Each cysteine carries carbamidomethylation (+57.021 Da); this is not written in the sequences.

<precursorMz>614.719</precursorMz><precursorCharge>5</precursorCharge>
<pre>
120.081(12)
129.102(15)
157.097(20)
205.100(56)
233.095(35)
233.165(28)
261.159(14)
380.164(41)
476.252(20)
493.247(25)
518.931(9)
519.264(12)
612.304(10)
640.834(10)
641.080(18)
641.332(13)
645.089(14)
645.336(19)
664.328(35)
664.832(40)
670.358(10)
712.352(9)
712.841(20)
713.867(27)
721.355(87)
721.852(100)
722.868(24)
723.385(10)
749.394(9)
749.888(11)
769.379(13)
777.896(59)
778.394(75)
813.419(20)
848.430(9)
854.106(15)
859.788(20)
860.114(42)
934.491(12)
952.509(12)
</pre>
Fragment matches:
664.33: y11++
721.36: y12++
777.90: y13++
518.93: y13+++
813.42: y14++
859.79: y23+++
233.10: b2
380.16: b3
493.25: b4
722.87: b13++
129.10: y1-H2O
612.30: y10-NH3++
712.35: y12-H2O++
712.84: y12-NH3++
769.38: y13-NH3++
670.36: b12-H2O++
713.87: b13-H2O++
749.39: b14-H2O++
749.89: b14-NH3++
205.10: a2
233.17: int. FL-CO
261.16: int. FL
120.08: imm. F
519.26: y13+++ 13C
664.83: y11++ 13C
721.85: y12++ 13C
778.39: y13++ 13C
Candidate: TMFLPVKPLESNSALNSQNEHTEVQKK
Match confidence: probable
Elemental formula: C133H217N37O44S; Share of listed intensity explained: 79%; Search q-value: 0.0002; Organism: Schizosaccharomyces pombe; Measured neutral mass: 3068.559 Da

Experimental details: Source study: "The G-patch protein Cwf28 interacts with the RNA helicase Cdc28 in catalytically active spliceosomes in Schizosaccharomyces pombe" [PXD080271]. Sampled organism(s): Schizosaccharomyces pombe. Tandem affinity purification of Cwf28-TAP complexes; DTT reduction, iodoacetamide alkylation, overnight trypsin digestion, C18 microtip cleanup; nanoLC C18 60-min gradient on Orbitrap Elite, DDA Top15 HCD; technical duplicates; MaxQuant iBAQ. Sample details: strain: h- cwf28-TAP::KanMX4; genotype: Cwf28 C-terminally TAP-tagged; material: tandem affinity purification eluate from cells; treatment: bait: Cwf28-TAP; medium: YE + 5S, 32 °C; extract: tandem affinity purification, tryptic digest. The protein sample was treated with trypsin for digestion. The instrument in this experiment was LTQ Orbitrap Elite; ions were fragmented by HCD.